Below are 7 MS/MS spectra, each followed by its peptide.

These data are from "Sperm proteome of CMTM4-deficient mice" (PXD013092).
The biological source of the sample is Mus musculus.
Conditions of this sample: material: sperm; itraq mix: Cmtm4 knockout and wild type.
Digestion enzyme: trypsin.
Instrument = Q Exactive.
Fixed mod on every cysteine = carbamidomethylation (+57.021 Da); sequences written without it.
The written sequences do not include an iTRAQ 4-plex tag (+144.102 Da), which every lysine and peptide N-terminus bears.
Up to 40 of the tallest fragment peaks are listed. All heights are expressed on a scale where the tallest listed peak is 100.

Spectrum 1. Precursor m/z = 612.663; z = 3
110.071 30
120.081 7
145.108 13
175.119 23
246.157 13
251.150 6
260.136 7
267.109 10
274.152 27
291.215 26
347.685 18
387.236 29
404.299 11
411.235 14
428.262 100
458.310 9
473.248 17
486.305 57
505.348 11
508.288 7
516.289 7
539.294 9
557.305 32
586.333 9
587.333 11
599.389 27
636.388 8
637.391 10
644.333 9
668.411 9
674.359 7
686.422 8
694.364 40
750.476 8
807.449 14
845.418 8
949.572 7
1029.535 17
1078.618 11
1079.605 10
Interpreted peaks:
immonium H	110.071
intact tag	145.108
y1	175.119
a1	246.157
internal LH	251.150
internal HE	267.109
b1	274.152
y6^2+	347.685
b2	387.236
y4-17	411.235
y4	428.262
a3	458.310
b3	486.305
y5-18	539.294
y5	557.305
b4	599.389
b5-18	668.411
b5	686.422
y6	694.364
y7	807.449
b8	1029.535
Peptide matches:
#1 ELVLSNNDLHEPGVR | near certain

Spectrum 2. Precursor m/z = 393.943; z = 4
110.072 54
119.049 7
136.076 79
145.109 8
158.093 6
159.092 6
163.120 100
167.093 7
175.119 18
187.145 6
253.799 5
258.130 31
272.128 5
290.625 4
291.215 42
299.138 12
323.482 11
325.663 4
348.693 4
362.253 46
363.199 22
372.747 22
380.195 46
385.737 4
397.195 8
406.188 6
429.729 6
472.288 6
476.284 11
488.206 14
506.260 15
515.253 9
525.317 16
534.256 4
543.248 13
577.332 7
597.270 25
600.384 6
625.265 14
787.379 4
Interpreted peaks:
immonium H	110.072
intact tag	145.109
y1-17	158.093
y1	175.119
b3^2+	272.128
y6-18^2+	348.693
y3	363.199
b2	406.188
y4	476.284
a3	515.253
b3	543.248
y5	577.332
Peptide matches:
#1 TCHVCGHTLSTR | near certain

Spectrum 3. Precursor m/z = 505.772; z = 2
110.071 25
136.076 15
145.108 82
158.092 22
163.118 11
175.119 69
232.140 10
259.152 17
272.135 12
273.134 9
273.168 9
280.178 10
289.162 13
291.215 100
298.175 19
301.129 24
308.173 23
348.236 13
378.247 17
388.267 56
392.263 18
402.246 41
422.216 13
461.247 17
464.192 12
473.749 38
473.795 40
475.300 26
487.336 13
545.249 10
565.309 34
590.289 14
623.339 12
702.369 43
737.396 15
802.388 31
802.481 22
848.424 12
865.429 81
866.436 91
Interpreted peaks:
immonium H	110.071
immonium Y	136.076
intact tag	145.108
y1-17	158.092
y1	175.119
y2	232.140
y3-17	272.135
a1	280.178
y3	289.162
b1	308.173
y4	402.246
y5	565.309
b3-18	590.289
y6	702.369
Peptide matches:
#1 YHYLGGR picked at isotope +1 | very likely

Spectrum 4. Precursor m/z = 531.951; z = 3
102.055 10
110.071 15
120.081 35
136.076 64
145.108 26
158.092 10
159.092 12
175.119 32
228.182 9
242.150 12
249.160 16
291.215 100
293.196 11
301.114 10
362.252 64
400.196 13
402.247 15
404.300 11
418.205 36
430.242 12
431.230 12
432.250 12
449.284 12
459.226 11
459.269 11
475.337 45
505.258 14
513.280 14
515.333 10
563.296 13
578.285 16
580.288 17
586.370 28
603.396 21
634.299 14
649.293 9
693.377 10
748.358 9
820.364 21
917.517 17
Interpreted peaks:
immonium F	120.081
intact tag	145.108
y1-17	158.092
y1	175.119
y5	563.296
b5	649.293
b6	748.358
Peptide matches:
#1 STNDSVLAVGFSPR | very likely

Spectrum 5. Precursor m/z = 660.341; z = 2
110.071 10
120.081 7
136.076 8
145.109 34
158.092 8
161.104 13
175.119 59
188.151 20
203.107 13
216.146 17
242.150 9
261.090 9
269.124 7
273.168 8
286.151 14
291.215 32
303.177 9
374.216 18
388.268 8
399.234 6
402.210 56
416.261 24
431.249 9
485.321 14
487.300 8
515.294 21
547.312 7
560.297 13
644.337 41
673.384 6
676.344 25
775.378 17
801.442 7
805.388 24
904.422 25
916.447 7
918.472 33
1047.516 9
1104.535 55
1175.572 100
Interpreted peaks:
intact tag	145.109
y1-17	158.092
y1	175.119
a1	188.151
b1	216.146
internal LQ	242.150
internal EM	261.090
b2	273.168
y2-17	286.151
y2	303.177
a3	374.216
y3-17	399.234
b3	402.210
y3	416.261
a4	487.300
b4	515.294
b5	644.337
y5	676.344
b6	775.378
y6	805.388
b7	904.422
y7	918.472
y8	1047.516
y9	1104.535
Peptide matches:
#1 AGEIEMELQR | near certain

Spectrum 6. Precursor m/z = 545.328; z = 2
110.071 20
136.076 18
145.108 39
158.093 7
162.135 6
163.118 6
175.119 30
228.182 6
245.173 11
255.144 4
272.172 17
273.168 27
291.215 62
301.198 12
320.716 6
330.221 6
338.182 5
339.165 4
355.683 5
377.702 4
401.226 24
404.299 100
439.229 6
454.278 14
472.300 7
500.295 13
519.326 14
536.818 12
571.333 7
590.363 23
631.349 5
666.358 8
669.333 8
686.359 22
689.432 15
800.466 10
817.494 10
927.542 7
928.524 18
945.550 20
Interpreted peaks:
intact tag	145.108
a1	245.173
b1	273.168
y1	291.215
b2	401.226
y2	404.299
a3	472.300
b3	500.295
y3	519.326
prec-17^2+	536.818
b4	571.333
y4	590.363
b5-17	669.333
b5	686.359
y5	689.432
y6-17	800.466
y6	817.494
Peptide matches:
#1 QQVADLK | near certain

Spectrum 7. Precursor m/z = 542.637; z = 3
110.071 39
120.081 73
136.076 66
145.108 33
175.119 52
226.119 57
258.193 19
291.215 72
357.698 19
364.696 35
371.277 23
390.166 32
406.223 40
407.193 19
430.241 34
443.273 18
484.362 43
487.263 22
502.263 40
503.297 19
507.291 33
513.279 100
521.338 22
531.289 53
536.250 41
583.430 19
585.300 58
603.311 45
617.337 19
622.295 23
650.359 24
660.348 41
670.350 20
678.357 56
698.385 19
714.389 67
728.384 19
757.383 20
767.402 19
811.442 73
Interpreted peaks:
intact tag	145.108
y1	175.119
y6^2+	357.698
y7^2+	406.223
b3	502.263
y4	503.297
b4-18	585.300
b4	603.311
y5	617.337
b5-18	698.385
y6	714.389
y7	811.442
Peptide matches:
#1 ELDTIVPPNLQSR | near certain